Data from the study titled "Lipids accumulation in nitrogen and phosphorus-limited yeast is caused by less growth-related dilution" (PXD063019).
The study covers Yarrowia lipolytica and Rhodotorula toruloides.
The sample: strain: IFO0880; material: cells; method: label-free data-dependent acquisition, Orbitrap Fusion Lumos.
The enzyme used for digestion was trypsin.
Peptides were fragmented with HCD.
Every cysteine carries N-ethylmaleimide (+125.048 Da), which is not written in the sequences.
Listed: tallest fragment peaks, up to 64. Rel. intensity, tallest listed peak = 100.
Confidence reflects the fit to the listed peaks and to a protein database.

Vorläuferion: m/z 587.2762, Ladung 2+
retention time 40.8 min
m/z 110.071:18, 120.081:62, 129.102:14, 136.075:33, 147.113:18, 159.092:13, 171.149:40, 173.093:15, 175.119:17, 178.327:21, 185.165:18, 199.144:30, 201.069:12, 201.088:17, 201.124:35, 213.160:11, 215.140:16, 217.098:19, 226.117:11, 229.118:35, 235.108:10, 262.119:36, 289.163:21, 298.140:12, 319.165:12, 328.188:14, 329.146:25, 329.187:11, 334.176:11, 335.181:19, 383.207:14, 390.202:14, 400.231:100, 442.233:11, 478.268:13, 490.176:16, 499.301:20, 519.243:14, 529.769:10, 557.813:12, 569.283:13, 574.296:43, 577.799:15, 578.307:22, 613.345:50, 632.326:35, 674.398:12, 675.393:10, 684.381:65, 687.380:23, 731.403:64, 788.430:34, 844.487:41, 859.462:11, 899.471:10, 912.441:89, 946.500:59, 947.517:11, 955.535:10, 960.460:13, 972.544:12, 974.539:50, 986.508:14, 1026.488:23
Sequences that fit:
- FNCANVPQR [0.99]
Elemental formula: C50H76N16O15S
Error: -1.6 ppm
Backbone bonds with an ion: 7 of 8
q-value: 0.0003
Order not shown by the fragments: P7-Q8
What each peak is: 120.081 -> immonium F | 175.119 -> y1 | 262.119 -> b2 | 334.176 -> y6-17(2+) | 383.207 -> y3-17 | 400.231 -> y3 | 490.176 -> b3 | 499.301 -> y4 | 613.345 -> y5 | 684.381 -> y6 | 912.441 -> y7 | 1026.488 -> y8